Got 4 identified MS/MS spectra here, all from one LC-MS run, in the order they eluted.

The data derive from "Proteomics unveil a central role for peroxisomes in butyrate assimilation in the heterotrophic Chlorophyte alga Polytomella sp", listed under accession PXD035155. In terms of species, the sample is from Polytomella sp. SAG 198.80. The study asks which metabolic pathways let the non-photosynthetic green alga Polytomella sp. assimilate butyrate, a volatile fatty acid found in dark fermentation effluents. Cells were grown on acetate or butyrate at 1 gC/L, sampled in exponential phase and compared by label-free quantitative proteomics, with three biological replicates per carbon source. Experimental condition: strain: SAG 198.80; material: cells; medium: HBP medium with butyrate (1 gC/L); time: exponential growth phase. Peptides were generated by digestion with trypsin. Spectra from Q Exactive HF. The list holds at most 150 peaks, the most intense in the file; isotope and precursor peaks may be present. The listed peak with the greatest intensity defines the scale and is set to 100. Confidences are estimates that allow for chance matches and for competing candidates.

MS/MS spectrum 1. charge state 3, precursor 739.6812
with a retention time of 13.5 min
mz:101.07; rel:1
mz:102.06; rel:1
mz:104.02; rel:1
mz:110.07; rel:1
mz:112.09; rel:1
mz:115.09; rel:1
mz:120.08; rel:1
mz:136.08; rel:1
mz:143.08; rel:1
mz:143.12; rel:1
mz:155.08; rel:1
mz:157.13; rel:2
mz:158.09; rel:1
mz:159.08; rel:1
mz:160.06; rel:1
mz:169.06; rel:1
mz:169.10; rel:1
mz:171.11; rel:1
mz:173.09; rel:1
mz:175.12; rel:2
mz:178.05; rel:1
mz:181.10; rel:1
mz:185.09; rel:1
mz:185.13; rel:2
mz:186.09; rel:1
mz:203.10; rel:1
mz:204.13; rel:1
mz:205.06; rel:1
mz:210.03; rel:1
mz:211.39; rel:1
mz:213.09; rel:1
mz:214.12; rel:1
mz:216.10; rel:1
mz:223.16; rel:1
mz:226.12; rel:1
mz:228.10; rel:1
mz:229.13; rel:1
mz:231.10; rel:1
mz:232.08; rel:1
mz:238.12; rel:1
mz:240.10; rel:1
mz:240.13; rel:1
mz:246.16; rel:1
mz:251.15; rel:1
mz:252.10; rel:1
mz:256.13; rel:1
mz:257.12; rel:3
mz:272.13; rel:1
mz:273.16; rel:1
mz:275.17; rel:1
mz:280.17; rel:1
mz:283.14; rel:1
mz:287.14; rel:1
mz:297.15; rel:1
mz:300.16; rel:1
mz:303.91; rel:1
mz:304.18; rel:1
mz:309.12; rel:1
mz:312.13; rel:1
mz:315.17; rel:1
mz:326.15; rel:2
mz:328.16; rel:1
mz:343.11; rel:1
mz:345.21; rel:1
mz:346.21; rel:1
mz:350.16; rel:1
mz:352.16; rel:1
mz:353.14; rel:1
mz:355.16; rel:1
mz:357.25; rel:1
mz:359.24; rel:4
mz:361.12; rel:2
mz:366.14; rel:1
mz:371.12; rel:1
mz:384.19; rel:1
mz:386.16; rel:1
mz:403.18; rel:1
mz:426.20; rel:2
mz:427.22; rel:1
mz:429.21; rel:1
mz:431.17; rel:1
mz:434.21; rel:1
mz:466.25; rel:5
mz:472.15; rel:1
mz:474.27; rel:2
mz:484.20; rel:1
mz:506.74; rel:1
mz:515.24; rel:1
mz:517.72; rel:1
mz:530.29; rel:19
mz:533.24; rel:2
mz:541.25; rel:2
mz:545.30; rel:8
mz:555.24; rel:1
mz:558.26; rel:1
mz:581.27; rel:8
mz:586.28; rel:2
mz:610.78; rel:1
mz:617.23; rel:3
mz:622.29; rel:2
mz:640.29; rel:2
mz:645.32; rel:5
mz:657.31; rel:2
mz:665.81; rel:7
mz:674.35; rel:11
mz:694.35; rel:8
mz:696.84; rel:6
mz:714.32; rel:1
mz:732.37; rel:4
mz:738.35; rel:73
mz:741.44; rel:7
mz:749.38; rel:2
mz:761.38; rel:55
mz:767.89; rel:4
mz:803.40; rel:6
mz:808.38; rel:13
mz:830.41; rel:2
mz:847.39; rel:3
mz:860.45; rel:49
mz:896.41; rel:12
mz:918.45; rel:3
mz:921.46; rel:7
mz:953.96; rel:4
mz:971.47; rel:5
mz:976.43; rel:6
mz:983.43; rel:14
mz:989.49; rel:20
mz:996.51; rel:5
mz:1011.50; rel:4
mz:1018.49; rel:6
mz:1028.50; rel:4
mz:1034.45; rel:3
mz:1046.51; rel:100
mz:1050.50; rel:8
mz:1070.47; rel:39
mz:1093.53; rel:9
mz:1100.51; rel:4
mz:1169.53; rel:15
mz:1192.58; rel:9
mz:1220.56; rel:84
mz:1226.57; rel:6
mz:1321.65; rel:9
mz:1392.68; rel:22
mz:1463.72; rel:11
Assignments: 101.07 (imm. Q); 112.09 (imm. R-NH3); 115.09 (a2+); 136.08 (imm. Y); 143.08 (b2+); 158.09 (y1-NH3+); 175.12 (y1+); 226.12 (b3-H2O+); 297.15 (b4-H2O+); 315.17 (b4+); 466.25 (y3+); 581.27 (y4+); 586.28 (b7-H2O+); 640.29 (y11-H2O++); 657.31 (b8-H2O+); 694.35 (y5+); 896.41 (y7+); 983.43 (y8+); 1070.47 (y9+); 1169.53 (y10+); 1321.65 (b15+)
Sequences that fit:
  AATATTSASGTQVSSSDIDYQR - fairly confident, 90%
Modifications: none | Elemental formula: C89H145N27O39 | Monoisotopic mass: 2216.0193 Da | Precursor mass error: +1.1 ppm | Intensity explained: 16% | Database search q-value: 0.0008 | Precursor neutral mass: 2216.022 Da

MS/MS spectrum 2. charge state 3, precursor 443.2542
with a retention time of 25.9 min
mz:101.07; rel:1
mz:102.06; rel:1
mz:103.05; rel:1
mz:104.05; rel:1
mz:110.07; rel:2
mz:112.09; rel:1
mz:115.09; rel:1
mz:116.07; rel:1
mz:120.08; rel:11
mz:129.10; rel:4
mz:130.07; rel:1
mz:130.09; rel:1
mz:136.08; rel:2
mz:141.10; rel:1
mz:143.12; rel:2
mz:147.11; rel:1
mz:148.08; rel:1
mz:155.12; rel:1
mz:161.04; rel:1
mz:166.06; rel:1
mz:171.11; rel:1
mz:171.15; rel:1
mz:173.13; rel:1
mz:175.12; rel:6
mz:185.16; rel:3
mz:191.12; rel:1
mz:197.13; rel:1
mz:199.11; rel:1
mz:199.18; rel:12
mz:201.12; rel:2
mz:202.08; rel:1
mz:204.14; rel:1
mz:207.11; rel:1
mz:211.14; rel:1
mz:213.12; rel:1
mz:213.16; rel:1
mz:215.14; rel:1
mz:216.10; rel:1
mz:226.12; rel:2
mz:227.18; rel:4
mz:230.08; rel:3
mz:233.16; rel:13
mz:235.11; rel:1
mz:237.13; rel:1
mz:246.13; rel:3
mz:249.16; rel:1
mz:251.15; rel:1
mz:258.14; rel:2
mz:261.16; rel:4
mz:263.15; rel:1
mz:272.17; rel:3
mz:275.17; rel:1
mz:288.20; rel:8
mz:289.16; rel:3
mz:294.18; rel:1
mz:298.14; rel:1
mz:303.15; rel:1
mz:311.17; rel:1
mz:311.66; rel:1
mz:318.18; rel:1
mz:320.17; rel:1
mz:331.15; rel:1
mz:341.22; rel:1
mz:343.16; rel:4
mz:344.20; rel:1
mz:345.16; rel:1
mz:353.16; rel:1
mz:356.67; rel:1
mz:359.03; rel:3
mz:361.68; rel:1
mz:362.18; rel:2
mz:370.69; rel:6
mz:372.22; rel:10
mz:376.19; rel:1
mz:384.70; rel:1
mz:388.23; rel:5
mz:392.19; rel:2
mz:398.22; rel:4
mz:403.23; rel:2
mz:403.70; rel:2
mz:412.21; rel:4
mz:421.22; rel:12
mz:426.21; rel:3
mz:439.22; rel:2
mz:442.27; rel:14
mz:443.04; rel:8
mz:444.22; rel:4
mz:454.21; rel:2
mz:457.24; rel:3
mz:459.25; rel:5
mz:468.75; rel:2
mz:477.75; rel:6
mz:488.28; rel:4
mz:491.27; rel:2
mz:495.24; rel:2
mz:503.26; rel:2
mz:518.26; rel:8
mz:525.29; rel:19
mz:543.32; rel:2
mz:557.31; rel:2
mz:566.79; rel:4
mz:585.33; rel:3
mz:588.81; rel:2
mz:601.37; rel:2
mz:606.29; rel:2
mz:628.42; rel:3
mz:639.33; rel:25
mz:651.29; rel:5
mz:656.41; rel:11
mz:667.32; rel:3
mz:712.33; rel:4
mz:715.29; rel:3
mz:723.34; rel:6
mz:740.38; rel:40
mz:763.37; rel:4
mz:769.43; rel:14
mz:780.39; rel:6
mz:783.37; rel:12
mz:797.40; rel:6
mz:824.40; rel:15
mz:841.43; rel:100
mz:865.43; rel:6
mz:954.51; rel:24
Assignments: 110.07 (imm. H); 112.09 (imm. R-NH3); 120.08 (imm. F); 175.12 (y1+); 197.13 (int LT-H2O); 199.18 (a2+); 215.14 (int LT); 216.10 (int TN); 227.18 (b2+); 233.16 (int LF-CO); 237.13 (int HV); 261.16 (int LF); 263.15 (y4++); 289.16 (y2+); 311.66 (y5-NH3++); 320.17 (y5++); 353.16 (int TNH); 361.68 (y6-H2O++); 362.18 (y6-NH3++); 370.69 (y6++); 388.23 (y3+); 412.21 (y7-H2O++); 421.22 (y7++); 468.75 (y8-H2O++); 477.75 (y8++); 525.29 (y4+); 639.33 (y5+); 723.34 (y6-NH3+); 740.38 (y6+); 824.40 (y7-NH3+); 841.43 (y7+); 954.51 (y8+)
Sequences that fit:
  LLFLTTNHVNR - confident, 99%
Modifications: none | Elemental formula: C60H98N18O16 | Monoisotopic mass: 1326.7408 Da | Precursor mass error: -0.0 ppm | Intensity explained: 58% | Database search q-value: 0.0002 | Precursor neutral mass: 1326.741 Da

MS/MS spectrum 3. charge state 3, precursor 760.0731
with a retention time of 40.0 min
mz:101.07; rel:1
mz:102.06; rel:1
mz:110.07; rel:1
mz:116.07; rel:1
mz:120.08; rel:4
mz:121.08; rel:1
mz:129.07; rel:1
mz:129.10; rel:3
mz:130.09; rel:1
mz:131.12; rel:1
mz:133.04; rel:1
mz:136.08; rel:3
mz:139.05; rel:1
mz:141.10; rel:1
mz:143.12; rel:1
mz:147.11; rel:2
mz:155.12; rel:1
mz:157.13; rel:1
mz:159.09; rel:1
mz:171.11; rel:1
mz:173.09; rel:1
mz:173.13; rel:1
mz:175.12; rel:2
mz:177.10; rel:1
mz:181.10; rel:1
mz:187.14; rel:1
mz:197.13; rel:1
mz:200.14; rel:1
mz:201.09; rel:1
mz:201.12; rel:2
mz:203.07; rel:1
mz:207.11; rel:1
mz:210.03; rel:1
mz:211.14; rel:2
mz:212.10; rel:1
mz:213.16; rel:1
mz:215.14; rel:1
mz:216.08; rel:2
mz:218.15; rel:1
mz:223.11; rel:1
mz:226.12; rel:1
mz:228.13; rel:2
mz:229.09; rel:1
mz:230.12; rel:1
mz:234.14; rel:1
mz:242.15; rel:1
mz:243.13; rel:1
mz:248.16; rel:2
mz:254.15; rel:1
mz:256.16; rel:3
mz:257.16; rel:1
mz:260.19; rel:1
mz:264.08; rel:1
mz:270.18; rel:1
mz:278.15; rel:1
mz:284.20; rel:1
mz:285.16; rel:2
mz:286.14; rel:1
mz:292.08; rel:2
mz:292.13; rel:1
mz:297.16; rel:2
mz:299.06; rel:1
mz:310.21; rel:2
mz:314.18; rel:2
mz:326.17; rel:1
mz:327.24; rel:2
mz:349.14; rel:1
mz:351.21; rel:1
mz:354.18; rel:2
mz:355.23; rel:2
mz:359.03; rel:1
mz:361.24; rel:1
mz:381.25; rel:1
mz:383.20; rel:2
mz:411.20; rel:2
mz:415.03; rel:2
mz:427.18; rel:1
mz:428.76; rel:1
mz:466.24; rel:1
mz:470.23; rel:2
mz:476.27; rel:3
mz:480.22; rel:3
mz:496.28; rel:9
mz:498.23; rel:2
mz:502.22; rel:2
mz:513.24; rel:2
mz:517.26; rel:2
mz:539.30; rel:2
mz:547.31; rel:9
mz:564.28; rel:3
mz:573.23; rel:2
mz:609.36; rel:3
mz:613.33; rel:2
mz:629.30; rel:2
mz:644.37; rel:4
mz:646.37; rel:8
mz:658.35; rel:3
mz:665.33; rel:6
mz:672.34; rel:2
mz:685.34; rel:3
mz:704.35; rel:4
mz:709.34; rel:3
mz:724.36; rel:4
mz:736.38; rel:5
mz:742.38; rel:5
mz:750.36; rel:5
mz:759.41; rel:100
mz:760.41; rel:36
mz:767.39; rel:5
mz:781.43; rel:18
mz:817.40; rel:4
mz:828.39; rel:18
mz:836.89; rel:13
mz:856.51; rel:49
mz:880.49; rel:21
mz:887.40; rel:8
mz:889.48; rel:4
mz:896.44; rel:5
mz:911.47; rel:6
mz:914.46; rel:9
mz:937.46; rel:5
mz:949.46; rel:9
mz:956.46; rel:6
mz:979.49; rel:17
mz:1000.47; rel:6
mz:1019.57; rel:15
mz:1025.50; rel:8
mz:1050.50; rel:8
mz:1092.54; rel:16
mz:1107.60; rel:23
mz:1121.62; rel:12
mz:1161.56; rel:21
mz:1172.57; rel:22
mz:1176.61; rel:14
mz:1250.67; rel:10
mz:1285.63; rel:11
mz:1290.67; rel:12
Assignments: 101.07 (imm. Q); 102.06 (imm. E); 110.07 (imm. H); 133.04 (a1+); 175.12 (y1+); 257.16 (y2-NH3+); 264.08 (a2+); 292.08 (b2+); 314.18 (y5-NH3++); 502.22 (b4+); 644.37 (y5+); 781.43 (y6+); 880.49 (y7+); 937.46 (b17-H2O++); 1121.62 (y10+); 1250.67 (y11+)
Sequences that fit:
  C[+57.0215]MPLKGDLLEAAVVHEQLVR - fairly confident, 90%
Modifications: carbamidomethylation on C1 | Elemental formula: C99H168N28O29S2 | Monoisotopic mass: 2277.1973 Da | Precursor mass error: +0.1 ppm | Intensity explained: 12% | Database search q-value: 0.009 | Precursor neutral mass: 2277.197 Da

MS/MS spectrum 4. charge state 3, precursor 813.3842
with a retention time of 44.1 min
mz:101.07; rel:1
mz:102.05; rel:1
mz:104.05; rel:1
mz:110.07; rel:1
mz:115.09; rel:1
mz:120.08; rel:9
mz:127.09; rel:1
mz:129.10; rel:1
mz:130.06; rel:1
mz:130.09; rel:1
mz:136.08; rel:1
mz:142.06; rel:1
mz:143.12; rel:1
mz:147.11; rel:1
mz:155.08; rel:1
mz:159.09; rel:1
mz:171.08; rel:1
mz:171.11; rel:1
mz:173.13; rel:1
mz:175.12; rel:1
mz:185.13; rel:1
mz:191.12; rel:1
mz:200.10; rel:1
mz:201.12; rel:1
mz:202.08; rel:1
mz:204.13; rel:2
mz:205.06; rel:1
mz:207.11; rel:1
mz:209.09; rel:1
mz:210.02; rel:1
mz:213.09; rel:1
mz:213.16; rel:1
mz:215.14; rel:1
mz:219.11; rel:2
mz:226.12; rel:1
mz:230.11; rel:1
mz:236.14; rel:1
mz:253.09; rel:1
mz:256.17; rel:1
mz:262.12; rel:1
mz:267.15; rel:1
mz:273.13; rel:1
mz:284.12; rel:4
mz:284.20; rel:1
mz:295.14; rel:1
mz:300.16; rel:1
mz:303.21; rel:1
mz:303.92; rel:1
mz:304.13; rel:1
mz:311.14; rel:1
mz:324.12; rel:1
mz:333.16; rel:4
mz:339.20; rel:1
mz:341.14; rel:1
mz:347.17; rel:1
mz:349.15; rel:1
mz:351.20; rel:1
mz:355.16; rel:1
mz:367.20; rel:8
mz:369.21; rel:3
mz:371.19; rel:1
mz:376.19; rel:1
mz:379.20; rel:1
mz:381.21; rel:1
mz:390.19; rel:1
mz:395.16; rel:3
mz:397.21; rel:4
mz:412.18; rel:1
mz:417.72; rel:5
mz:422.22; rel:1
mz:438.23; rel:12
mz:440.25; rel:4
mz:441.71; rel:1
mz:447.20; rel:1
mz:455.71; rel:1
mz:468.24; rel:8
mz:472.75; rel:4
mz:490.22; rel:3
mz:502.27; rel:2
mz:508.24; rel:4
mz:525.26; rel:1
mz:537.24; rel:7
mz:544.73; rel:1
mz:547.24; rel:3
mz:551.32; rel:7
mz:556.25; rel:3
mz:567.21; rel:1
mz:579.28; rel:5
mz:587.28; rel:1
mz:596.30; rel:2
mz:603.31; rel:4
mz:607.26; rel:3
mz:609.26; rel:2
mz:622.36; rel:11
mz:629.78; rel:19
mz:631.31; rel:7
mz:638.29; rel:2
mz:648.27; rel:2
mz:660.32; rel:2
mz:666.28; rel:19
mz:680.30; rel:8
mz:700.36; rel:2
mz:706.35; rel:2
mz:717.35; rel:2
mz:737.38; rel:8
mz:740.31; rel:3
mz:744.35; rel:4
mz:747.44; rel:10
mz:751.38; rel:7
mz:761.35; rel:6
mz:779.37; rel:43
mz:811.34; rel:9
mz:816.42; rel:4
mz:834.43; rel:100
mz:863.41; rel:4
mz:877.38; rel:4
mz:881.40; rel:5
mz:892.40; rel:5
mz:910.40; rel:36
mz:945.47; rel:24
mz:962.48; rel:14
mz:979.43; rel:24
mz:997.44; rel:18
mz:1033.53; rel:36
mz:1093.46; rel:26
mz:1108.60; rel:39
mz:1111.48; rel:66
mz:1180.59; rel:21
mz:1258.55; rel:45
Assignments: 101.07 (imm. Q); 102.05 (imm. E); 104.05 (imm. M); 110.07 (imm. H); 120.08 (imm. F); 129.10 (y1-H2O+); 130.09 (y1-NH3+); 136.08 (imm. Y); 143.12 (a2+); 147.11 (y1+); 171.11 (b2+); 185.13 (int AL); 191.12 (int FA-CO); 200.10 (int AQ); 202.08 (int SN); 204.13 (y2+); 213.09 (int PD); 219.11 (int FA); 226.12 (int QP); 253.09 (int HD); 256.17 (int ALA); 262.12 (int NF); 267.15 (b3-H2O+); 284.12 (int PDA); 295.14 (int FF); 300.16 (int DAL); 341.14 (int QPD); 347.17 (int FAQ); 349.15 (int SNF); 367.20 (y3+); 371.19 (int DALA); 390.19 (b7++); 397.21 (int PDAL); 412.18 (int AQPD); 417.72 (y8++); 422.22 (b4+); 438.23 (y4+); 455.71 (b8++); 468.24 (int PDALA); 472.75 (y9-H2O++); 490.22 (b9-H2O++); 537.24 (b5+); 547.24 (b10-H2O++); 551.32 (y5+); 556.25 (b10++); 622.36 (y6+); 629.78 (b11++); 631.31 (int PDALAY); 648.27 (b6-H2O+); 666.28 (b6+); 737.38 (y7+); 751.38 (a7+); 761.35 (b7-H2O+); 779.37 (b7+); 816.42 (y8-H2O+); 834.43 (y8+); 892.40 (b8-H2O+); 910.40 (b8+); 945.47 (y9-NH3+); 962.48 (y9+); 979.43 (b9-H2O+); 997.44 (b9+); 1033.53 (y10+); 1093.46 (b10-H2O+); 1111.48 (b10+); 1180.59 (y11+); 1258.55 (b11+)
Sequences that fit:
  VANHDELMSNFFAQPDALAYGK - confident, 99%
Modifications: none | Elemental formula: C109H160N28O34S | Monoisotopic mass: 2437.1372 Da | Precursor mass error: -2.7 ppm | Intensity explained: 81% | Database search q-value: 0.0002 | Precursor neutral mass: 2437.131 Da